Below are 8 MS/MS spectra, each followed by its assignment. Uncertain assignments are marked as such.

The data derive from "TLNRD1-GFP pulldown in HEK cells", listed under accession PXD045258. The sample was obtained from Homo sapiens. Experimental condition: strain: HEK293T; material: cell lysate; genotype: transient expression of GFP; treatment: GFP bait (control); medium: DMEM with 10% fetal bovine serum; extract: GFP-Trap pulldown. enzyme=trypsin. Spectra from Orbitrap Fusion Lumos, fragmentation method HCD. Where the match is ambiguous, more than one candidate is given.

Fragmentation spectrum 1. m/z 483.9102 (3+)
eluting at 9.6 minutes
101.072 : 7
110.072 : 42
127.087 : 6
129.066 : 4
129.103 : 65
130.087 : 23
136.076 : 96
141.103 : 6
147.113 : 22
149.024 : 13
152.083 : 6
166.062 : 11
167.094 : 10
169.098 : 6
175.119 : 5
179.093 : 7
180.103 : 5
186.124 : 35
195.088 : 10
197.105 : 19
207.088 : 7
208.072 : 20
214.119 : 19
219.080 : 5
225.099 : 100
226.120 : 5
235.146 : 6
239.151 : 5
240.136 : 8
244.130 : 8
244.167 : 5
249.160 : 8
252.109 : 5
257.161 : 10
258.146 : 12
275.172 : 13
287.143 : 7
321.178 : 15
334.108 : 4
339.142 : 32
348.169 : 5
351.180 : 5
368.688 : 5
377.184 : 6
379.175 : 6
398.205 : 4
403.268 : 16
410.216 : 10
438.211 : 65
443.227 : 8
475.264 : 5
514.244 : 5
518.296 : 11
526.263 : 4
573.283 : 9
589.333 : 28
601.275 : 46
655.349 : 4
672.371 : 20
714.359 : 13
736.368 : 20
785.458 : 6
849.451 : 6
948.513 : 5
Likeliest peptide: SHNVYIM(ox)ADKQK, confident
Interpreted peaks:
| m/z | ion |
|---|---|
| 225.099 | b2 |
| 136.076 | Y immonium |
| 129.103 | y1-18 |
| 438.211 | b4 |
| 601.275 | b5 |
| 110.072 | H immonium |
| 186.124 | internal-NV-28 |
| 339.142 | b3 |
| 589.333 | y5 |
| 130.087 | y1-17 |
| 147.113 | y1 |
| 672.371 | y6-64 |
| 736.368 | y6 |
| 197.105 | a2 |
| 214.119 | internal-NV |
| 403.268 | y3 |
| 275.172 | y2 |
| 714.359 | b6 |
| 258.146 | y2-17 |
| 518.296 | y4 |
| 410.216 | a4 |
| 257.161 | y2-18 |
| 573.283 | a5 |
| 443.227 | internal-ADKQ |
| 244.130 | internal-DK |
| 101.072 | Q immonium |
| 207.088 | b2-18 |
| 377.184 | internal-NVY |
| 785.458 | y7-64 |
| 849.451 | y7 |
| 219.080 | internal-M(ox)A |
| 368.688 | y6^2+ |
| 514.244 | internal-HNVY |
| 252.109 | internal-HN |
| 351.180 | internal-HNV |
| 948.513 | y8-64 |
| 334.108 | internal-M(ox)AD |

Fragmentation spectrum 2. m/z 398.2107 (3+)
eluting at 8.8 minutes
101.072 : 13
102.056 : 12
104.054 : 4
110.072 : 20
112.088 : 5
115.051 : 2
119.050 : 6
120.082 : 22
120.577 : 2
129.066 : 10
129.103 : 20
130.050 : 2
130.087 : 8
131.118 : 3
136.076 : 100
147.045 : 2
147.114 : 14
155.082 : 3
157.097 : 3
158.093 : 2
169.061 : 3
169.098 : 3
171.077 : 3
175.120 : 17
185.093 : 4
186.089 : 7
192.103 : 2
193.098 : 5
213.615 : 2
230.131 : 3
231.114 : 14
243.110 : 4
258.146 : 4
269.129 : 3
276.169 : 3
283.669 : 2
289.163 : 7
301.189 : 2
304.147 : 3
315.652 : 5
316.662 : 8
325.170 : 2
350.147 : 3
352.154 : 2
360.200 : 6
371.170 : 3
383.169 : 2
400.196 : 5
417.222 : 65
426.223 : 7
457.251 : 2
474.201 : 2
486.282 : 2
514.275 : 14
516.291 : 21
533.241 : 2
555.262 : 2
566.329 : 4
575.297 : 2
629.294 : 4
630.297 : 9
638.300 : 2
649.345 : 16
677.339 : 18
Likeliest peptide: SR(me2)GQGYVGGQR, probable
Interpreted peaks:
| m/z | ion |
|---|---|
| 136.076 | Y immonium |
| 417.222 | y4 |
| 516.291 | y5 |
| 129.103 | internal-VG-28 |
| 677.339 | b6 |
| 175.120 | y1 |
| 649.345 | a6 |
| 514.275 | b5 |
| 101.072 | Q immonium |
| 186.089 | internal-GQ |
| 360.200 | y3 |
| 400.196 | y4-17 |
| 112.088 | R-17 immonium |
| 243.110 | internal-GQG |
| 157.097 | internal-VG |
| 457.251 | b4 |
| 158.093 | y1-17 |
| 115.051 | internal-GG |
| 486.282 | a5 |

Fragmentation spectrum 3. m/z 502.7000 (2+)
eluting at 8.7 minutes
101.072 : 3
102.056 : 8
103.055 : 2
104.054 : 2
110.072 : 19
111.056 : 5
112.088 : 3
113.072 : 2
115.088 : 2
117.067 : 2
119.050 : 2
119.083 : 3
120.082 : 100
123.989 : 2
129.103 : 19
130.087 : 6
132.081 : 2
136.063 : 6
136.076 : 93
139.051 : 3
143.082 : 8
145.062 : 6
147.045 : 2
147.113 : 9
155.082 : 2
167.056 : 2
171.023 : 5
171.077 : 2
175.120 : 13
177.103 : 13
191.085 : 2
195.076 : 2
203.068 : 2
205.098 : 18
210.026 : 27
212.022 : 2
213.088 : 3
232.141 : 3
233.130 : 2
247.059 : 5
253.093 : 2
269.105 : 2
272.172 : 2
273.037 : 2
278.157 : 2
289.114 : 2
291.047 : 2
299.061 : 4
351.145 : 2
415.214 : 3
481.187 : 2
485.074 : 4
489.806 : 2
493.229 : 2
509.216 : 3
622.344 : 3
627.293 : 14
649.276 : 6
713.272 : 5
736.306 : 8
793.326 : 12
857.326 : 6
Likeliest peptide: FGSGM(ox)NM(diox)GR, likely
Interpreted peaks:
| m/z | ion |
|---|---|
| 120.082 | F immonium |
| 205.098 | b2 |
| 175.120 | y1 |
| 177.103 | a2 |
| 793.326 | y8-64 |
| 736.306 | y7-64 |
| 649.276 | y6-64 |
| 857.326 | y8 |
| 713.272 | y6 |
| 232.141 | y2 |
| 112.088 | R-17 immonium |
| 509.216 | y4 |
| 104.054 | M immonium |

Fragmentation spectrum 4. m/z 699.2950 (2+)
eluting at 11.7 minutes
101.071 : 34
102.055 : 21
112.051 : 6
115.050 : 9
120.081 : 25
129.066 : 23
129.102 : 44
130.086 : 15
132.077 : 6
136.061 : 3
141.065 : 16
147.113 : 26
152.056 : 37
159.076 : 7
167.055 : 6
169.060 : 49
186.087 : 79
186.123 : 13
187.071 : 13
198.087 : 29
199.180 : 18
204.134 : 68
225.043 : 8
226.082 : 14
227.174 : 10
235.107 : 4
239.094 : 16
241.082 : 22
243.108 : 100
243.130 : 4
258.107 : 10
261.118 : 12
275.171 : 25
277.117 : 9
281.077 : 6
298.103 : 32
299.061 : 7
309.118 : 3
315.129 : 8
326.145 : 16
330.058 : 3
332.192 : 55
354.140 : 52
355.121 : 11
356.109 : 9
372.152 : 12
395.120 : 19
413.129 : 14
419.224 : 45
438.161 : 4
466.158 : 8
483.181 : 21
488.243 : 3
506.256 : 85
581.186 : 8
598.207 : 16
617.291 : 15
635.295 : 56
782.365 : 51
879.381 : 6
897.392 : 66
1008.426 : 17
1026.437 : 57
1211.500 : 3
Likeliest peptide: EGGQEDFESSGAGK, confident
Interpreted peaks:
| m/z | ion |
|---|---|
| 243.108 | internal-GGQ |
| 506.256 | y6 |
| 186.087 | internal-GQ |
| 204.134 | y2 |
| 897.392 | y9 |
| 1026.437 | y10 |
| 635.295 | y7 |
| 332.192 | y4 |
| 354.140 | b4-18 |
| 782.365 | y8 |
| 169.060 | b2-18 |
| 419.224 | y5 |
| 129.102 | y1-18 |
| 101.071 | Q immonium |
| 147.113 | y1 |
| 120.081 | F immonium |
| 275.171 | y3 |
| 129.066 | internal-GA |
| 102.055 | a1 |
| 483.181 | b5-18 |
| 1008.426 | y10-18 |
| 598.207 | b6-18 |
| 130.086 | y1-17 |
| 617.291 | y7-18 |
| 226.082 | b3-18 |
| 187.071 | b2 |
| 186.123 | y2-18 |
| 372.152 | b4 |
| 355.121 | b4-17 |
| 258.107 | internal-QE |
| 115.050 | internal-GG |
| 277.117 | internal-FE |
| 315.129 | internal-GQE |
| 159.076 | a2 |
| 879.381 | y9-18 |
| 488.243 | y6-18 |

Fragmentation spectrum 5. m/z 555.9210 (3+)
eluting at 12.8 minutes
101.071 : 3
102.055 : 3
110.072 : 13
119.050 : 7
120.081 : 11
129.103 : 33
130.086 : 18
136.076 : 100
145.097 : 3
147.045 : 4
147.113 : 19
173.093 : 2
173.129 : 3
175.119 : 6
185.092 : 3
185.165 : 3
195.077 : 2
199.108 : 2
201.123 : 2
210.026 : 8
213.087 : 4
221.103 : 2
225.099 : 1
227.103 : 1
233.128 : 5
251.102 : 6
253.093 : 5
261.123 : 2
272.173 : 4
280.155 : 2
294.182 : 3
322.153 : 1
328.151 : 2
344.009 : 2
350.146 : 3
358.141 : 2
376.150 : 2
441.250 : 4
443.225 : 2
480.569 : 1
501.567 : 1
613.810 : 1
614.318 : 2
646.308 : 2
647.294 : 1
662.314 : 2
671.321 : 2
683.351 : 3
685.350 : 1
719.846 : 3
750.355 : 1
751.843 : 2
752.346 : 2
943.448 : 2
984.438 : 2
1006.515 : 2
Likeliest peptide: YPDHM(ox)KQH(cam)DFFK, likely
Interpreted peaks:
| m/z | ion |
|---|---|
| 136.076 | Y immonium |
| 129.103 | y1-18 |
| 147.113 | y1 |
| 130.086 | y1-17 |
| 110.072 | H immonium |
| 120.081 | F immonium |
| 233.128 | a2 |
| 253.093 | internal-DH |
| 213.087 | internal-PD |
| 441.250 | y3 |
| 294.182 | y2 |
| 101.071 | Q immonium |
| 185.092 | internal-PD-28 |
| 719.846 | y11-64^2+ |
| 350.146 | internal-PDH |
| 376.150 | b3 |
| 752.346 | y11^2+ 13C |
| 261.123 | b2 |
| 751.843 | y11^2+ |
| 358.141 | b3-18 |
| 1006.515 | y7 |
| 225.099 | internal-DH-28 |
| 750.355 | y5 |
| 501.567 | y11^3+ |

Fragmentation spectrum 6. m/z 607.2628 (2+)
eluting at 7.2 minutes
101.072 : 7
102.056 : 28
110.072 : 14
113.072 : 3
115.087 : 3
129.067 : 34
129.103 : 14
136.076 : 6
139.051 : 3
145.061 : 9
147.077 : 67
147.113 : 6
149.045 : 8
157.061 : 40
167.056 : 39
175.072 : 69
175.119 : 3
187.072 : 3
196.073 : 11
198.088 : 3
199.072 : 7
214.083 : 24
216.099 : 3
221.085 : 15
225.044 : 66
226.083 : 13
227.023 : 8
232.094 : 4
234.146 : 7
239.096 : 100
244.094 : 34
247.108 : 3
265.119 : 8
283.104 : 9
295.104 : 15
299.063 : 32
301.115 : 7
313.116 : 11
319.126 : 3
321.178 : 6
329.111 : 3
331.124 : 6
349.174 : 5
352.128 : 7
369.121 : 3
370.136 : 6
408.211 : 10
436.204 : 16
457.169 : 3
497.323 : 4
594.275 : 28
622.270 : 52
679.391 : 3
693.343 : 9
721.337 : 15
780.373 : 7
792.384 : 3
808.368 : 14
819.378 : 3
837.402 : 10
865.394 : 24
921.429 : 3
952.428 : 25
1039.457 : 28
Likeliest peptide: SSSSGSVGES(fo)SSK, possible / SSSSGSVGESS(fo)SK, unlikely
The doubt is over which residue is modified.
Interpreted peaks under the best match:
| m/z | ion |
|---|---|
| 175.072 | b2 |
| 147.077 | a2 |
| 622.270 | y6 |
| 157.061 | b2-18 |
| 244.094 | b3-18 |
| 102.056 | E immonium |
| 1039.457 | y11 |
| 952.428 | y10 |
| 214.083 | internal-SSG-18 |
| 865.394 | y9 |
| 436.204 | y4 |
| 721.337 | y7 |
| 808.368 | y8 |
| 129.103 | y1-18 |
| 234.146 | y2 |
| 147.113 | y1 |
| 321.178 | y3 |
| 331.124 | b4-18 |
| 232.094 | internal-SSG |
| 319.126 | internal-SSSG |

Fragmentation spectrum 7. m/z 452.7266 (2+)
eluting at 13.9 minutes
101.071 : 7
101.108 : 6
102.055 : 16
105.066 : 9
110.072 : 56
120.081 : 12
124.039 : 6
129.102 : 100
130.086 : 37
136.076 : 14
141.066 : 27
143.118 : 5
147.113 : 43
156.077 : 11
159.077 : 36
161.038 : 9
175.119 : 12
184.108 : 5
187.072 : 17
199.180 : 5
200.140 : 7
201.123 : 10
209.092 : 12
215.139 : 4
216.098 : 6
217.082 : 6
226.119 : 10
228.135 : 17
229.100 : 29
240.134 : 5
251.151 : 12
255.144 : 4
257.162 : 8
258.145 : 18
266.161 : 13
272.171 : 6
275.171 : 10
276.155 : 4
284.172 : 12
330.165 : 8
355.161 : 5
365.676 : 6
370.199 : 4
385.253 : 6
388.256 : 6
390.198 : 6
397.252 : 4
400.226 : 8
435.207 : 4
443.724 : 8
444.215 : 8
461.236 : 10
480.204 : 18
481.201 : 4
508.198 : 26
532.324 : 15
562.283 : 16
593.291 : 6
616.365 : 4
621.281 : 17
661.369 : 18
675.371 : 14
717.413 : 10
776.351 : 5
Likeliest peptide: C(pyrocam)INHLHK, unlikely
Interpreted peaks:
| m/z | ion |
|---|---|
| 129.102 | y1-18 |
| 110.072 | H immonium |
| 147.113 | y1 |
| 130.086 | y1-17 |
| 229.100 | a2 |
| 508.198 | b4 |
| 480.204 | a4 |
| 621.281 | b5 |
| 266.161 | y2-18 |
| 284.172 | y2 |
| 443.724 | parent-18^2+ |
| 444.215 | parent-17^2+ |
| 101.108 | K immonium |
| 397.252 | y3 |

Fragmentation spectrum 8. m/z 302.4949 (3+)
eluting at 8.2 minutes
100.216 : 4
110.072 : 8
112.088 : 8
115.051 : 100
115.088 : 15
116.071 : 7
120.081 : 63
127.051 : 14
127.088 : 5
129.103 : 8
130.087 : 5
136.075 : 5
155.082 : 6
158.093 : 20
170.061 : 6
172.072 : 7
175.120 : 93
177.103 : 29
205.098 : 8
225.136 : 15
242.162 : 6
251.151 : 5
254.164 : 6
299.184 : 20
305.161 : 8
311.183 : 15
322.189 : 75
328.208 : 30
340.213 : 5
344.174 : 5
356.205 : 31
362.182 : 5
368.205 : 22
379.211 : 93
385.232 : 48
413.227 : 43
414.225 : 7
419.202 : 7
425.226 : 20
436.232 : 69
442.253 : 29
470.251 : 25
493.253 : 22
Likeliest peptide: GR(me2)GGGGGGFR, probable
Interpreted peaks:
| m/z | ion |
|---|---|
| 115.051 | internal-GG |
| 175.120 | y1 |
| 379.211 | y3 |
| 322.189 | y2 |
| 436.232 | y4 |
| 120.081 | F immonium |
| 385.232 | a5 |
| 413.227 | b5 |
| 356.205 | b4 |
| 328.208 | a4 |
| 442.253 | a6 |
| 177.103 | internal-GF-28 |
| 470.251 | b6 |
| 493.253 | y5 |
| 158.093 | y1-17 |
| 299.184 | b3 |
| 225.136 | b2-17 |
| 305.161 | y2-17 |
| 205.098 | internal-GF |
| 112.088 | R-17 immonium |
| 172.072 | internal-GGG |
| 419.202 | y4-17 |
| 242.162 | b2 |
| 362.182 | y3-17 |